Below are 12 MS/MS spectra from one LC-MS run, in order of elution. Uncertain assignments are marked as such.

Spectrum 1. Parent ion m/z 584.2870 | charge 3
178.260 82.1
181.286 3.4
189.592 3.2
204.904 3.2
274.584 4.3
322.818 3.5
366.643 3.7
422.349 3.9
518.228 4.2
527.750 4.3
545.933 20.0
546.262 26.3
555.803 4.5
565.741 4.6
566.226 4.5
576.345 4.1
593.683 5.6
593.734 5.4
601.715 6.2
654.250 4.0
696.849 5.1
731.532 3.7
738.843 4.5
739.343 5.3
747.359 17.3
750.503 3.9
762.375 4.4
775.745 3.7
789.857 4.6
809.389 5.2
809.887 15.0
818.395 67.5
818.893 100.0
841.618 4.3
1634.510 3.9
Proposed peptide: no reliable match

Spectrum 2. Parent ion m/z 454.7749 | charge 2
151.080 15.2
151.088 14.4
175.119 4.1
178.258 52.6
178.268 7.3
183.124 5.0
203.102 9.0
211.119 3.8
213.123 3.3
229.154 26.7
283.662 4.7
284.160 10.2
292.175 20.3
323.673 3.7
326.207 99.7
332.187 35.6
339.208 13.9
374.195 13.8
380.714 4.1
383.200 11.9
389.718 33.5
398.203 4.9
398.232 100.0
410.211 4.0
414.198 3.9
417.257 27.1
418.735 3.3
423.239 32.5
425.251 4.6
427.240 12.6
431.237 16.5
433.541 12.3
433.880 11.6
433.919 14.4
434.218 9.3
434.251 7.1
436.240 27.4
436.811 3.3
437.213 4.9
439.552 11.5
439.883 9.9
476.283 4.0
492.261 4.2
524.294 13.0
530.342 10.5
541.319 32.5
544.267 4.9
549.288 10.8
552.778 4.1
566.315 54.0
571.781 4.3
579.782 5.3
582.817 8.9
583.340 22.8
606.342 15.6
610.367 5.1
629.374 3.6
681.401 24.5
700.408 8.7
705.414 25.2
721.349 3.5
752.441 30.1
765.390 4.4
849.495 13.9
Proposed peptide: RAARGAPPL
Estimated confidence: 90%
Also possible: none close
Precursor mass error: +0.1 ppm; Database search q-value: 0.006; Order not fixed by the main ion series: R4-A6, P8-L9
Peak labels: [(229.154, "y2 +PL"), (326.207, "y3 +P"), (610.367, "y6 +RGA"), (681.401, "y7 +A"), (752.441, "y8 +A"), (583.340, "b6"), (292.175, "b6^2"), (211.119, "b2-NH3"), (566.315, "b6-NH3"), (283.662, "b6-NH3^2"), (332.187, "b7-NH3^2"), (380.714, "b8-NH3^2")]

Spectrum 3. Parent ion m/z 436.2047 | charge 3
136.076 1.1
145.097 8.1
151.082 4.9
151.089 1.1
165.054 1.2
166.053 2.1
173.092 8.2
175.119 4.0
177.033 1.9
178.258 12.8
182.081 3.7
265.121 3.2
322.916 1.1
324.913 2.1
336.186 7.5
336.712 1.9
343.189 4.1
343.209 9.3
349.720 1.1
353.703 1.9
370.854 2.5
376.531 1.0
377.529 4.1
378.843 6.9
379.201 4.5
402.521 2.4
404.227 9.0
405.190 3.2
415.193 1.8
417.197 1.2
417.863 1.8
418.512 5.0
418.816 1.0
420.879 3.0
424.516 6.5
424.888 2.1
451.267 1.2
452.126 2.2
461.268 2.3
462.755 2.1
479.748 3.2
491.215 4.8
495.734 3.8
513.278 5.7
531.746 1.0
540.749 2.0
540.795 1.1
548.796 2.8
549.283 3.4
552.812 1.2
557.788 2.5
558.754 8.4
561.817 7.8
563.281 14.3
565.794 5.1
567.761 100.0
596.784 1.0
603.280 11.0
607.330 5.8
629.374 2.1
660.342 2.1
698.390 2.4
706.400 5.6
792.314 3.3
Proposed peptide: no confident match

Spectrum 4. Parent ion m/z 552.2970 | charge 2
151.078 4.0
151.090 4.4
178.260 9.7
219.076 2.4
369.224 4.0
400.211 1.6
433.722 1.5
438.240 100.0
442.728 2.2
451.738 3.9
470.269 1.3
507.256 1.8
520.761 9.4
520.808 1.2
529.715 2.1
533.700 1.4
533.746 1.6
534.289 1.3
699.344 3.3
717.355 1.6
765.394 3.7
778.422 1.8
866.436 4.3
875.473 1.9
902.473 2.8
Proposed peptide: unidentified

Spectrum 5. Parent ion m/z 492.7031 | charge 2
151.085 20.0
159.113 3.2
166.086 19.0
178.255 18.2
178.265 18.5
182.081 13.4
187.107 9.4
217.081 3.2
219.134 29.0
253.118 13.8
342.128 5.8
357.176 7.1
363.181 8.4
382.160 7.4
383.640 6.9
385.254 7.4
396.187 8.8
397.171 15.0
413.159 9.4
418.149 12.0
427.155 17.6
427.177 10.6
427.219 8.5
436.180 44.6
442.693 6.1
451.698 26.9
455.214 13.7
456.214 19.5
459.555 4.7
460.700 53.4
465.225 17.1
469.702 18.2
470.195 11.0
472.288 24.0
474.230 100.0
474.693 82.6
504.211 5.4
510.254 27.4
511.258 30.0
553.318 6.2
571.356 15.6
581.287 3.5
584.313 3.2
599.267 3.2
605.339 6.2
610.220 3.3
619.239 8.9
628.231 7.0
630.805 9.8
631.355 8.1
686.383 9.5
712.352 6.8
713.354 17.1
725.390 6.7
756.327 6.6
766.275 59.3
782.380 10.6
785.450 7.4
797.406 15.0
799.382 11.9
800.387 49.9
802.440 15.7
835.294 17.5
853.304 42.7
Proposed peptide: no confident match

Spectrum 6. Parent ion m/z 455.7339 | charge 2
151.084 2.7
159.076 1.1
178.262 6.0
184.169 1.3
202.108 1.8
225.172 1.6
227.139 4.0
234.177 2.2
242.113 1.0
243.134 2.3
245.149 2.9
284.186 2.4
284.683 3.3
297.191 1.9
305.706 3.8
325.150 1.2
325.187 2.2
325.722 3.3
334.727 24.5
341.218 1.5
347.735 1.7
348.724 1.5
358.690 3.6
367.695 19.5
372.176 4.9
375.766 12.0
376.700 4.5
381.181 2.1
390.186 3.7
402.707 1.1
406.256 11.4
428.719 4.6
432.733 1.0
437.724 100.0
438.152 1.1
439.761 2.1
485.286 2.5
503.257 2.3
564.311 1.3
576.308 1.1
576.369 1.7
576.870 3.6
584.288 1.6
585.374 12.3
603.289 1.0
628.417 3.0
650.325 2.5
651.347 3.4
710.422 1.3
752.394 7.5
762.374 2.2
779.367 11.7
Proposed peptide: ASTSRFEL
Estimated confidence: 98%
Also possible: none close
Precursor mass error: -2.6 ppm; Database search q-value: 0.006; Order not fixed by the main ion series: A1-S2
Peak labels: [(564.311, "y4"), (651.347, "y5 +S"), (752.394, "y6 +T"), (376.700, "y6^2"), (159.076, "b2 +AS"), (503.257, "b5 +TSR"), (650.325, "b6 +F"), (779.367, "b7 +E"), (390.186, "b7^2"), (243.134, "y2-H2O"), (367.695, "y6-H2O^2"), (242.113, "b3-H2O"), (381.181, "b7-H2O^2")]

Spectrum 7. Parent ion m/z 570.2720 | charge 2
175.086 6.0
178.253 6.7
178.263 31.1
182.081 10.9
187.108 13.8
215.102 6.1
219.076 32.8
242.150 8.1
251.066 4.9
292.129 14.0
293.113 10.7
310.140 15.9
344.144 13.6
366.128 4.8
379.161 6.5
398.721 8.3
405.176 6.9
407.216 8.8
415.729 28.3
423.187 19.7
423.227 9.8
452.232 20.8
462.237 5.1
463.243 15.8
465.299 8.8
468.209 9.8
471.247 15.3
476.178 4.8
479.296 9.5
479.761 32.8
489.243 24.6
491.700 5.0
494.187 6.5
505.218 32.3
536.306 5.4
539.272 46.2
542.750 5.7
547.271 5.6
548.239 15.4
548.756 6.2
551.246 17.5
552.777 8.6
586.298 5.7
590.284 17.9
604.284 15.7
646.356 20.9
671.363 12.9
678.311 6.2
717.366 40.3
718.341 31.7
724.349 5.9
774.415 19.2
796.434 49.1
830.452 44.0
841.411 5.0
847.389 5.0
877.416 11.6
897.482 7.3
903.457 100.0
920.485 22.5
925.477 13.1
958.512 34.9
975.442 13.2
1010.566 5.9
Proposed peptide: unidentified

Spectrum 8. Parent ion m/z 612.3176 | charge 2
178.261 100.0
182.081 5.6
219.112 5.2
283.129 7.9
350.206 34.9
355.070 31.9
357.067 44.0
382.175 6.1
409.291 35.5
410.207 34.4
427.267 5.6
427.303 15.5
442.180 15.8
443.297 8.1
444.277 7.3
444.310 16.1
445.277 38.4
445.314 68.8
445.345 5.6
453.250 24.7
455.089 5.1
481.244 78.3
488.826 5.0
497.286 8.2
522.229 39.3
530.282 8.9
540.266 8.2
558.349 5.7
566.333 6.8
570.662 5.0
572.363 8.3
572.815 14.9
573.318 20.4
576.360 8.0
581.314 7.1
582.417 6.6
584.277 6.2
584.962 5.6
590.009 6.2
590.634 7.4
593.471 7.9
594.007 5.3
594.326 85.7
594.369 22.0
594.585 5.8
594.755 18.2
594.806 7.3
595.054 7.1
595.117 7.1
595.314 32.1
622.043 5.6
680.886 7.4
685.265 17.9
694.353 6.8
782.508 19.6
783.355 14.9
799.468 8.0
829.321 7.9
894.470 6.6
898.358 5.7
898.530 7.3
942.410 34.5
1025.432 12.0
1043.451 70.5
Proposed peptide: none found
A peptide near this m/z would explain some peaks: M(ox)FFGGEGSLTY (2+, m/z 612.77): y1 182.081, y2 283.129, b3 442.180, y5 540.266, b6 685.265, y8 783.355, b8 829.321, b10 1043.451

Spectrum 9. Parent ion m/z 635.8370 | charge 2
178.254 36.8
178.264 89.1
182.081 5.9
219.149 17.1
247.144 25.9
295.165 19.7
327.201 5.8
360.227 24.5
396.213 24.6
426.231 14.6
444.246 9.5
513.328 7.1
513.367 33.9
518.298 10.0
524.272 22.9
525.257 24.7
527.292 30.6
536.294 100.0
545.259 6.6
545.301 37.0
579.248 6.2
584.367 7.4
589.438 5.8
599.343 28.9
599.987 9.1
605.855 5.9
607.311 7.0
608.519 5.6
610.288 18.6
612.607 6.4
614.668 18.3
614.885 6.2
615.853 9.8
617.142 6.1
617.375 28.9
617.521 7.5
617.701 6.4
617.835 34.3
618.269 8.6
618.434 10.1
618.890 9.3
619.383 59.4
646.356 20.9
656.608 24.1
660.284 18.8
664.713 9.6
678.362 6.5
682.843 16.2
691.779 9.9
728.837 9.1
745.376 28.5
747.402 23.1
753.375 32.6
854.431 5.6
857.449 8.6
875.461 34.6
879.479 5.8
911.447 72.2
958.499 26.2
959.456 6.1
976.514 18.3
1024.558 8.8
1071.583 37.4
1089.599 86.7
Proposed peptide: VFIGTGATGATLY
Estimated confidence: 99%
Also possible: none close
Precursor mass error: -0.8 ppm; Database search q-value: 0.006; Order not fixed by the main ion series: V1-F2, G6-A7, G9-A10
Peak labels: [(182.081, "y1 +Y"), (295.165, "y2 +L"), (396.213, "y3 +T"), (524.272, "y5 +GA"), (753.375, "y8 +GAT"), (854.431, "y9 +T"), (911.447, "y10 +G"), (247.144, "b2 +VF"), (360.227, "b3 +I"), (518.298, "b5 +GT"), (646.356, "b7 +GA"), (747.402, "b8 +T"), (875.461, "b10 +GA"), (976.514, "b11 +T"), (1089.599, "b12 +L"), (607.311, "y6-H2O"), (857.449, "b10-H2O"), (958.499, "b11-H2O"), (1071.583, "b12-H2O"), (219.149, "a2")]

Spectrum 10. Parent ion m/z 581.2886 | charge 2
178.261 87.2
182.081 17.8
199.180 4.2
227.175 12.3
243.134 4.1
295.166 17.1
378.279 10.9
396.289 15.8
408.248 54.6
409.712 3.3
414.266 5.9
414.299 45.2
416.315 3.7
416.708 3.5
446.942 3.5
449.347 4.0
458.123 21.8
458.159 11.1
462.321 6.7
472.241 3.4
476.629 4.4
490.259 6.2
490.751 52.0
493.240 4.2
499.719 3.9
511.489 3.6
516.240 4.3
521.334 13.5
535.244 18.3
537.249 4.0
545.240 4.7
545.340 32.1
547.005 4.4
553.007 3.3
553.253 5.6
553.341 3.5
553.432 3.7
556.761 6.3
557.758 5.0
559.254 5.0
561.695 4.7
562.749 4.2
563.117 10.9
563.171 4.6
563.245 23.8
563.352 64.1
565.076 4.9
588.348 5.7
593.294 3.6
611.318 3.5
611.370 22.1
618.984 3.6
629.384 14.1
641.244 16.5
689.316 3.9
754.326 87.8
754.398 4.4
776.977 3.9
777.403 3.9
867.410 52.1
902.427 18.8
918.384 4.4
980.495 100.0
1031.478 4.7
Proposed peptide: GSVCFM(ox)LILY
Estimated confidence: 85%
Also possible: none close
Precursor mass error: +1.4 ppm; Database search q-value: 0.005; Order not fixed by the main ion series: G1-M6
Peak labels: [(182.081, "y1 +Y"), (295.166, "y2 +L"), (408.248, "y3 +I"), (521.334, "y4 +L"), (641.244, "b6"), (754.326, "b7 +L"), (867.410, "b8 +I"), (980.495, "b9 +L")]

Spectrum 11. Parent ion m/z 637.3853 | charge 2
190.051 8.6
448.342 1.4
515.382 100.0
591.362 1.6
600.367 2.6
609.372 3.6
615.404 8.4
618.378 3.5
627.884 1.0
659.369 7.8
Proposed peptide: no peptide assigned

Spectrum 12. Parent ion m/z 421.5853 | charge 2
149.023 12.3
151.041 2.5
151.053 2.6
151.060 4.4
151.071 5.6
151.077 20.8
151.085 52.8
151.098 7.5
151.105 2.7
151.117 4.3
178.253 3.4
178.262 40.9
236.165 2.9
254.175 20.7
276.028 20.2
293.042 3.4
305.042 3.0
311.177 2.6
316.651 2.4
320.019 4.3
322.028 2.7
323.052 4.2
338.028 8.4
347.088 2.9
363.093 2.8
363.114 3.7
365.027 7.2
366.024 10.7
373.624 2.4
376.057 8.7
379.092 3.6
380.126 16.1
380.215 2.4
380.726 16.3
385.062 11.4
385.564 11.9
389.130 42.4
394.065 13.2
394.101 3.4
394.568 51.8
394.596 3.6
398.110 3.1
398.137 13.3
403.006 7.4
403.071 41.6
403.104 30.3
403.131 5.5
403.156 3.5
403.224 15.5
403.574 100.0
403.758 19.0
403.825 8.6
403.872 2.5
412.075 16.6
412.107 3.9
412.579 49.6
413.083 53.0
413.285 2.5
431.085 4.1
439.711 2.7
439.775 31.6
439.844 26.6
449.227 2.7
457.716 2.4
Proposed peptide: unknown

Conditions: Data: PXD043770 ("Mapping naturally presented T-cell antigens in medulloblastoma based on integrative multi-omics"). Taxon: Homo sapiens. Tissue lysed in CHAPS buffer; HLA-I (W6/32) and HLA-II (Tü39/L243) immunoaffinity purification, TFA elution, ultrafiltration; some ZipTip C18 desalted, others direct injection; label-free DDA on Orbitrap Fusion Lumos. The experiment did not involve protease digestion of the sample. Measured on Orbitrap Fusion Lumos (CID).